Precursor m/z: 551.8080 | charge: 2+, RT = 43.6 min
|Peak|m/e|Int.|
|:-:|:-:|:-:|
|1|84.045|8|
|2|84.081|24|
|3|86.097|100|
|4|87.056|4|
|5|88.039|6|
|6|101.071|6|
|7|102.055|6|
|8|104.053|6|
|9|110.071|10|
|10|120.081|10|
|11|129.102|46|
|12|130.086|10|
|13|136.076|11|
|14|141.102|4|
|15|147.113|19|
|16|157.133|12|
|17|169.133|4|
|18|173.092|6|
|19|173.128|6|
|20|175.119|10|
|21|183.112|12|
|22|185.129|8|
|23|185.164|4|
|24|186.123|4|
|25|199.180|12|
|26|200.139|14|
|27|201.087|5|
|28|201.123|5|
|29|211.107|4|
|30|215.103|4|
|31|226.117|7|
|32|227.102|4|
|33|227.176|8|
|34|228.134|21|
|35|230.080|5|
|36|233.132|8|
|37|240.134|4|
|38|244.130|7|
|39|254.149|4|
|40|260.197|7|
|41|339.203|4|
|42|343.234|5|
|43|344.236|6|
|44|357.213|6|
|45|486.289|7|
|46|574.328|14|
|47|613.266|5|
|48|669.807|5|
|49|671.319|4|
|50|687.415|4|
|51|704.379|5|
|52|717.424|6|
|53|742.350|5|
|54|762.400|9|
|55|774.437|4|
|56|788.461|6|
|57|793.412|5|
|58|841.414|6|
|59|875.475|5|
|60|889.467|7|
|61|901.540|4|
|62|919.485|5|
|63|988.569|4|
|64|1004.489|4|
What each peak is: y(1) +K 147.113; y(8) 762.400; y(9) +I 875.475; b(2) +LN 228.134; y(1)-H2O 129.102; y(1)-NH3 130.086; b(2)-NH3 211.107; a(2) 200.139; int(AAT-H2O) 226.117; int(AAT) 244.130; int(AATL) 357.213; K-NH3 immonium 84.081; L/I immonium 86.097; N immonium 87.056; D immonium 88.039
Peptide matches: {"LNIGDAATLSK": "90%"}
Modifications: none
Formula: C47H83N13O17
Calculated monoisotopic mass: 1101.6030 Da
Mass error: -1.4 ppm
Explained intensity: 48%
Measured neutral mass: 1101.601 Da

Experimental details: The sample was obtained from Maribacter sp. MAR_2009_72. The sample: strain: MAR_2009_72 (DSM 29384); material: cells; medium: HaHa_100V with 0.3 g/L casamino acids; treatment: galactose; dose: 2 g/L; time: harvest at OD600 0.25. Protease used: trypsin. Fragmentation was carried out by HCD, with Q Exactive HF as the instrument.